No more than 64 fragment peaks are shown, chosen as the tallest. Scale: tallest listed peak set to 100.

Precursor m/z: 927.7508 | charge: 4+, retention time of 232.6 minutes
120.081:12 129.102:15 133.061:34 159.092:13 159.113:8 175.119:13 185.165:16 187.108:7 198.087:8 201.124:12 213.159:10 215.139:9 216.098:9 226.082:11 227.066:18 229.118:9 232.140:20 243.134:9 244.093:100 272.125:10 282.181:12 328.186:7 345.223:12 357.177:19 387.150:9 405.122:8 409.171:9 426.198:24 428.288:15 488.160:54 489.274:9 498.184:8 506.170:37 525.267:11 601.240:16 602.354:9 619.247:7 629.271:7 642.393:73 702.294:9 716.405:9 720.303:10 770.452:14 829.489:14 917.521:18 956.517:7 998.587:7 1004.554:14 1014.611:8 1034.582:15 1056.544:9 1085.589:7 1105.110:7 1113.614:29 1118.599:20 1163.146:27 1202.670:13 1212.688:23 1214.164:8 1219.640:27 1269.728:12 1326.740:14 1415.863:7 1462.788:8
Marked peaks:
175.119 → y1
489.274 → y4
602.354 → y5
716.405 → y6
829.489 → y7
1014.611 → y9
1202.670 → y11
1034.582 → y19(2+)
1113.614 → y21(2+)
1163.146 → y22(2+)
1212.688 → y23(2+)
1326.740 → y25(2+)
244.093 → b2
357.177 → b3
1105.110 → y21-17(2+)
226.082 → b2-18
227.066 → b2-17
426.198 → b4-18
525.267 → b5-18
216.098 → a2
272.125 → internal N(deam)GV
328.186 → internal VDI
387.150 → internal N(deam)GVD
Possible peptides:
  DQLSVLEN(deam)GVDIVVGTPGRLDDLVSTGKLNLSQVR | probable, 90%
Chemical formula: C159H271N45O56; Intensity explained: 40%; Cleavages seen: 14 of 34

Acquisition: The sample is from Homo sapiens. Sample details: material: primary fibroblasts; treatment: untreated control; extract: nuclear protein fraction; method: LC-MS/MS Q Exactive, data-dependent, label-free. Proteins were digested with trypsin. Ions fragmented via HCD.